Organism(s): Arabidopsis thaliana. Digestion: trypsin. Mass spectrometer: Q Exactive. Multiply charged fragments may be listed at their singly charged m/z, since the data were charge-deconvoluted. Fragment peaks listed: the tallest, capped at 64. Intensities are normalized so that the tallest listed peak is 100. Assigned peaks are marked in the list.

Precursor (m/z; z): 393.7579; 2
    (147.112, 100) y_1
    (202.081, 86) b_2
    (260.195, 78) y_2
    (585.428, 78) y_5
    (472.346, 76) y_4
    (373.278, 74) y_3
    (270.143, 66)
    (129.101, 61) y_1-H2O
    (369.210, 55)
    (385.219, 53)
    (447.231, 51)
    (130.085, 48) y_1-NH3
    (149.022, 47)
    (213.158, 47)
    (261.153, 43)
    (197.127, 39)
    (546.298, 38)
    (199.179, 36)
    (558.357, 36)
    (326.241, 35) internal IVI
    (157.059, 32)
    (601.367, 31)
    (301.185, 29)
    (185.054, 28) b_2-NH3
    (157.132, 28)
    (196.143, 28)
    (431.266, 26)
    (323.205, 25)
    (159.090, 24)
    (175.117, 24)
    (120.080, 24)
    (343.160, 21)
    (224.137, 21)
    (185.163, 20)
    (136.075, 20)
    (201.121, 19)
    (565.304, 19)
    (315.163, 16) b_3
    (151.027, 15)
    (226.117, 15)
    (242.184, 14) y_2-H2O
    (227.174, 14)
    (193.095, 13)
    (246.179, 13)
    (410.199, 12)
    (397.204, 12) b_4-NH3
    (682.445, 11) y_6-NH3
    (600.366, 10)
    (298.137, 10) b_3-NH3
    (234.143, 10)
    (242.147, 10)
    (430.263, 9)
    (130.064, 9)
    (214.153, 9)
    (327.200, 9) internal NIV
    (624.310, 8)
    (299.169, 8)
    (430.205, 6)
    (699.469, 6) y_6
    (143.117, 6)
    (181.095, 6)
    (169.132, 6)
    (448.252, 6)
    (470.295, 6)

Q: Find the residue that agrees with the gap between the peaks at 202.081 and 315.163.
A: The gap comes to 113.082. The residue that fits is leucine or isoleucine (L/I), residue mass 113.084.

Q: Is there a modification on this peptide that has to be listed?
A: The answer is no.

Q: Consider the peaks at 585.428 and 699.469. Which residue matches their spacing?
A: Between the peaks lies a gap of 114.041, matching asparagine (N), for which the residue mass is 114.043.

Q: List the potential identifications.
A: SNIVIIK (95%)

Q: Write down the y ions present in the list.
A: y1, y2, y3, y4, y5 and y6.

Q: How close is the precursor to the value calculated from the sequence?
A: Referenced to the computed m/z of 393.7578, the error is +0.2 ppm.